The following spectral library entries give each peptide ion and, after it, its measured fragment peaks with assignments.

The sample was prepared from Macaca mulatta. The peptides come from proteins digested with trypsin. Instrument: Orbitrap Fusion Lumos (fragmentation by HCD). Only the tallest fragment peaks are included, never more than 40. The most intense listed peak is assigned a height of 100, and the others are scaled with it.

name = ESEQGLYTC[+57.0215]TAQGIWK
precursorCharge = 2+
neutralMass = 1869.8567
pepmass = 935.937
#mass, Int., annotation
153.831, 8, 
159.092, 15, immonium W
168.066, 22, 
174.320, 10, 
175.119, 11, 
178.198, 19, 
178.218, 100, 
186.076, 24, 
199.072, 15, b2-H2O
201.909, 9, 
204.087, 41, 
217.081, 10, b2
276.166, 12, 
290.088, 12, 
310.107, 14, 
328.114, 15, b3-H2O
333.193, 31, y2
366.141, 21, 
383.192, 12, 
503.297, 18, y4
513.196, 24, b5-H2O
702.391, 12, y6
722.333, 12, 
723.340, 38, 
918.386, 15, 
963.477, 31, y8
1040.495, 14, 
1064.514, 48, y9
1227.584, 66, y10
1326.110, 13, 
1340.664, 18, y11
1397.690, 25, y12
Conf.: 0.99